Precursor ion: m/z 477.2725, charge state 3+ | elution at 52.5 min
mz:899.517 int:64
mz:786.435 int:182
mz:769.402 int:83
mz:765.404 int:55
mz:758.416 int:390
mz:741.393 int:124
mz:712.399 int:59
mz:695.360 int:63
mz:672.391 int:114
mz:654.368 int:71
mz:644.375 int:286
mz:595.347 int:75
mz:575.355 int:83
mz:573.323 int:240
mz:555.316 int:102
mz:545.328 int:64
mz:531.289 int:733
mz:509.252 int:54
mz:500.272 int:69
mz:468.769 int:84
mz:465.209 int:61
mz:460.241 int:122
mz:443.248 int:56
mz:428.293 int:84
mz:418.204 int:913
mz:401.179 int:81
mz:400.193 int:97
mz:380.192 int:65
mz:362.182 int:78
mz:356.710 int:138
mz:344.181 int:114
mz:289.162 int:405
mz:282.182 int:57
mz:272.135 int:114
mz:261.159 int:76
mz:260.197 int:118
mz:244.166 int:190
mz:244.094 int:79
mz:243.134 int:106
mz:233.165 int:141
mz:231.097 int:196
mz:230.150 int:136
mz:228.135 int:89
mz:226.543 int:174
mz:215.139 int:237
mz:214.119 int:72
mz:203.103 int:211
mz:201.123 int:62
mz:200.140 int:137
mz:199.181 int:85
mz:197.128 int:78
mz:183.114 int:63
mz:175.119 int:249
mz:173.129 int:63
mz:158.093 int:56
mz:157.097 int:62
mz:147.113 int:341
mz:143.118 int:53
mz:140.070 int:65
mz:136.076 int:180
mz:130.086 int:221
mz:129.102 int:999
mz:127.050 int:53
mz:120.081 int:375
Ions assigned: 157.097 (b3-H2O++), 158.093 (y1-NH3+), 175.119 (y1+), 200.140 (NL-CO internal), 203.103 (TE-CO internal), 214.119 (VN internal), 215.139 (EI-CO internal), 228.135 (NL internal), 230.150 (b2+), 231.097 (TE internal), 243.134 (EI internal), 244.094 (EN internal), 272.135 (y2-NH3+), 289.162 (y2+), 344.181 (TEI internal), 400.193 (y3-H2O+), 401.179 (y3-NH3+), 418.204 (y3+), 443.248 (TEIV internal), 460.241 (b4+), 531.289 (y4+), 545.328 (a5+), 555.316 (b5-H2O+), 573.323 (b5+), 644.375 (y5+), 672.391 (b6+), 741.393 (y6-NH3+), 758.416 (y6+), 769.402 (b7-NH3+), 786.435 (b7+), 899.517 (b8+)
Top candidate: TKTEIVNLIENR
Confidence in the match: almost certain, 98%
Modifications: none
Precursor error: +1.4 ppm
Share of listed intensity explained: 57%
Bond coverage: 9 of 11

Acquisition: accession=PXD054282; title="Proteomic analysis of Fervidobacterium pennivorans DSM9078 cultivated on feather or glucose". Species of origin: Fervidobacterium pennivorans DSM 9078. The sample: strain: DSM 9078; genome: CP003260. Proteolysis was carried out with trypsin. What were the spectra measured on? Orbitrap Exploris 480.